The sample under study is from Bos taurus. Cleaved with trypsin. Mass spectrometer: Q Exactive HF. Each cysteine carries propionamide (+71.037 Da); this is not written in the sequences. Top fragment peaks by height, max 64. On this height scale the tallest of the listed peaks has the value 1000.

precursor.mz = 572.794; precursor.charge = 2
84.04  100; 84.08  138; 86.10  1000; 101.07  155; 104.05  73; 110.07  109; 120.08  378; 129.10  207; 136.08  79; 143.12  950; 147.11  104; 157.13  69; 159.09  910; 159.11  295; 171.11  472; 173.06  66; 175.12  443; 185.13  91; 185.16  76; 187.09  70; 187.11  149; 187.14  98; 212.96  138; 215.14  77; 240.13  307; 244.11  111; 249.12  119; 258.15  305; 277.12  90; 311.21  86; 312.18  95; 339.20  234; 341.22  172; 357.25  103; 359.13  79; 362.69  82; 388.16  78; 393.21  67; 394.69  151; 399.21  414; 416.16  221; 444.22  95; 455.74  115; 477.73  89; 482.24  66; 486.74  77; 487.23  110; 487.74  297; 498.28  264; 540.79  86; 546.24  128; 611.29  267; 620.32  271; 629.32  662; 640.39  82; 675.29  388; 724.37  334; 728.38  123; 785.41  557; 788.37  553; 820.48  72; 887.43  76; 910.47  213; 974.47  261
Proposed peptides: {"GISVLEM(+15.99)SHR": 0.99}
Mods: oxidation on M7; Molecular formula: C47H81N15O16S; Explained intensity: 57%; Backbone bonds with an ion: 8 of 9; Source protein: Phosphoserine aminotransferase (PSAT1, A0A3S5ZPF7); Organism: Bos taurus; Residues the ladder does not order: G1-I2
Labelled peaks: 84.04 = E-H2O immonium | 86.10 = L/I immonium | 104.05 = M immonium | 110.07 = H immonium | 143.12 = a2 | 159.11 = int. SV-CO | 171.11 = b2 | 175.12 = y1 | 187.11 = int. SV | 240.13 = b3-H2O | 258.15 = b3 | 312.18 = y2 | 339.20 = b4-H2O | 362.69 = y6-CH4SO²⁺ | 394.69 = y6²⁺ | 399.21 = y3 | 444.22 = y7²⁺ | 455.74 = y8-CH4SO²⁺ | 482.24 = y4-CH4SO | 487.74 = y8²⁺ | 540.79 = precursor-CH4SO²⁺ | 546.24 = y4 | 611.29 = y5-CH4SO | 675.29 = y5 | 724.37 = y6-CH4SO | 788.37 = y6 | 887.43 = y7 | 910.47 = y8-CH4SO | 974.47 = y8